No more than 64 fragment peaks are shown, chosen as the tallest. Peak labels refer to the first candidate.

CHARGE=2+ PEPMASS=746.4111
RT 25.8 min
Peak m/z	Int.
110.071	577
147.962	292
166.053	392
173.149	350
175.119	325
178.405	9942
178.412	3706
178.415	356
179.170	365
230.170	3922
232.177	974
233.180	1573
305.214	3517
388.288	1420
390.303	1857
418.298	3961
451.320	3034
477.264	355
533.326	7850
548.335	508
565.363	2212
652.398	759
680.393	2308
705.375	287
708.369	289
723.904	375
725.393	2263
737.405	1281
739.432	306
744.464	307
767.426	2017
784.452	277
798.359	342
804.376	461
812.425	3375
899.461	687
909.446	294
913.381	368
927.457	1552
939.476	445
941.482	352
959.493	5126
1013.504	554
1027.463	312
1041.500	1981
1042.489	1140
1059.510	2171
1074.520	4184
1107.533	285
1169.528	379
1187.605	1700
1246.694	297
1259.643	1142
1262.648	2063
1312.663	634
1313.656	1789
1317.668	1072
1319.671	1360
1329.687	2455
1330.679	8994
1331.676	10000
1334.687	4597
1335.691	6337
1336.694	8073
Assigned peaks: 451.320: y1, 565.363: y2, 725.393: y3, 812.425: y4, 959.493: y5, 1074.520: y6, 418.298: b1, 533.326: b2, 680.393: b3, 767.426: b4, 927.457: b5, 1041.500: b6, 548.335: y2-NH3, 708.369: y3-NH3, 941.482: y5-H2O, 909.446: b5-H2O, 390.303: a1, 652.398: a3, 739.432: a4, 899.461: a5, 1013.504: a6, 737.405: precursor-H2O(2+), 305.214: whole tag
Assignment: (tmtpro)-LDFSC(cam)NK(tmtpro) (high)
PTMs: a TMTpro tag on the N-terminus, carbamidomethylation on C5 and a TMTpro tag on K7
Calculated mass: 1490.8048 Da
Precursor error: +1.9 ppm
Backbone bonds with an ion: 6 of 6
Order taken from the database: none

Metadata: The analysed material came from Homo sapiens. The study tests whether degrading MDM2 (KTX-049, KT-253) activates p53 more potently than inhibiting it (DS-3032) in Merkel cell carcinoma. In this dataset, virus-positive MCC cell lines MKL-1 and WaGa were treated in triplicate with DMSO, KTX-049 or DS-3032 for 1 or 24 h. Their proteomes were profiled by TMT multiplexing, with each run being one fraction of a cell-line plex. Enzymatic digestion was performed using trypsin. Recorded with HCD fragmentation (instrument: Orbitrap Fusion Lumos).